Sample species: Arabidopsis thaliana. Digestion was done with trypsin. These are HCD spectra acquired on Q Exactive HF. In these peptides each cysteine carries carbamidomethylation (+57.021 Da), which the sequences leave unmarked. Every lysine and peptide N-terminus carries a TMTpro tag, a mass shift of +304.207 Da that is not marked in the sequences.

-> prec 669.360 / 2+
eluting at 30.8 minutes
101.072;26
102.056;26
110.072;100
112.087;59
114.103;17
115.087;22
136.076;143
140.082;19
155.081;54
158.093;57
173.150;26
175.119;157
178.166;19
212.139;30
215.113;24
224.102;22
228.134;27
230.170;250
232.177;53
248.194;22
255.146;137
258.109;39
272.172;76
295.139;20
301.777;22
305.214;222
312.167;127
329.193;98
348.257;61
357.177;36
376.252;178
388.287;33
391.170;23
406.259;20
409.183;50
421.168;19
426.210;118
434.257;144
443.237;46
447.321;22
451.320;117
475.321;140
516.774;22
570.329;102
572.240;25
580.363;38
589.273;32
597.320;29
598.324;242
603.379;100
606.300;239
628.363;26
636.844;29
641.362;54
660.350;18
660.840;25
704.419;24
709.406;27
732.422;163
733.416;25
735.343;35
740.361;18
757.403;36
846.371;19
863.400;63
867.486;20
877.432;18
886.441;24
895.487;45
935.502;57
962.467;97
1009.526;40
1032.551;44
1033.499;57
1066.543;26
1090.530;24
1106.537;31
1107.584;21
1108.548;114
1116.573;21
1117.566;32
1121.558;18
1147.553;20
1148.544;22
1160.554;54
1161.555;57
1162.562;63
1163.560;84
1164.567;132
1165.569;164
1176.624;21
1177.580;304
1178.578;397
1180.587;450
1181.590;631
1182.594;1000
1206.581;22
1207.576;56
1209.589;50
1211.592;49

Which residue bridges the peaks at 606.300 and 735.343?
The spacing of 129.043 matches glutamate (E), whose residue mass is 129.043.

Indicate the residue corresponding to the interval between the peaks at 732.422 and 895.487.
Gap 163.065: tyrosine (Y), residue mass 163.063.

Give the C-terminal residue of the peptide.
Arginine (R)

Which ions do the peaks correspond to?
- 175.12: y_1
- 272.17: y_2
- 329.19: y_3
- 443.24: y_4
- 606.30: y_5
- 735.34: y_6
- 863.40: y_7
- 962.47: y_8
- 376.25: b_1
- 475.32: b_2
- 603.38: b_3
- 732.42: b_4
- 895.49: b_5
- 1009.53: b_6
- 1066.54: b_7
- 158.09: y_1-NH3
- 255.15: y_2-NH3
- 312.17: y_3-NH3
- 426.21: y_4-NH3
- 589.27: y_5-NH3
- 295.14: y_5-NH3^2+
- 846.37: y_7-NH3
- 348.26: a_1
- 447.32: a_2
- 867.49: a_5
- 660.35: precursor-H2O^2+
- 357.18: internal VQE
- 101.07: imm. Q
- 102.06: imm. E
- 112.09: imm. R-NH3
- 136.08: imm. Y
- 305.21: whole tag

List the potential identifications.
1) AVQEYNGPR: 0.99

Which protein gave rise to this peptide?
Protein disulfide isomerase-like 1-1 (PDIL1-1, Q9XI01), residues 119 to 127 (other genes whose proteins hold it: 3).